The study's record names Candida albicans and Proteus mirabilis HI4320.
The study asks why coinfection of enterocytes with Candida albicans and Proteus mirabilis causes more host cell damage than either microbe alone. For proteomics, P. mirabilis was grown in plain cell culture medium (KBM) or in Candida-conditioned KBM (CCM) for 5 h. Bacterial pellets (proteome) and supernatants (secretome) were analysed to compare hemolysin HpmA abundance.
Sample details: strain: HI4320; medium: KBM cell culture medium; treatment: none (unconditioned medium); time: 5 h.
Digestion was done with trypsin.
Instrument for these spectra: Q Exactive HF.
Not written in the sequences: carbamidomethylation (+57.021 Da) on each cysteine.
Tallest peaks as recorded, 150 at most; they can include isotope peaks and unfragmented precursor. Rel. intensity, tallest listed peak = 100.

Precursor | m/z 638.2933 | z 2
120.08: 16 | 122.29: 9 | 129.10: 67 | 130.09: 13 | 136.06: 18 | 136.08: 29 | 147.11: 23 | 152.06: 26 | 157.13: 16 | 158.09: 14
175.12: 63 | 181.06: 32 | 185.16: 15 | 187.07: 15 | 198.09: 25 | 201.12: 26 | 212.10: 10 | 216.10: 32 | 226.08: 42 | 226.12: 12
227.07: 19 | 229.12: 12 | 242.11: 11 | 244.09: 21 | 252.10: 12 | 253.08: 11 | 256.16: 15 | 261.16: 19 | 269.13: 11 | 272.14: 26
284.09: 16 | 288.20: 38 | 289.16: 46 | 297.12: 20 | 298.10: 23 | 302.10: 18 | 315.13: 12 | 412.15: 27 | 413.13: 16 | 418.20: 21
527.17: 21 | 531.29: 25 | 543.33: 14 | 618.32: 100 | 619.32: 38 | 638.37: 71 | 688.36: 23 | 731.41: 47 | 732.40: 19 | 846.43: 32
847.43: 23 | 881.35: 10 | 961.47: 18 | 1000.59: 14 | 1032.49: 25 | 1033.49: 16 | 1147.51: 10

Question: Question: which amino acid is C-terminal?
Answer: Arginine, written R.

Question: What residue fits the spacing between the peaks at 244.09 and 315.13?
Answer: The step is 71.04; alanine (A) has residue mass 71.04 and matches it.

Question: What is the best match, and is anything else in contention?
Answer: QDADDISLENR (firm)

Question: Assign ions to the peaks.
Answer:
ion	m/z
y1-17	158.09
y1	175.12
int(DA)	187.07
int(IS)	201.12
a2	216.10
b2-18	226.08
b2-17	227.07
int(DI)	229.12
b2	244.09
y2-17	272.14
y2	289.16
b3-18	297.12
b3-17	298.10
int(DAD)	302.10
b3	315.13
b4-18	412.15
b4-17	413.13
y3	418.20
b5-18	527.17
y4	531.29
y5	618.32
y5+i	619.32
y6	731.41
y7	846.43
y7+i	847.43
y8	961.47
y9	1032.49
y9+i	1033.49
y10	1147.51

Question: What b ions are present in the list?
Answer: b2 and b3.

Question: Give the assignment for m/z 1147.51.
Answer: m/z 1147.51 is due to y10, that is, the last 10 residues (DADDISLENR), charge 1+.

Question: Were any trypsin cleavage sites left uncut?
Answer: None present.

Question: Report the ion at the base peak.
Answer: Assignment for m/z 618.32: y5, i.e. the last 5 residues (SLENR), charge 1+.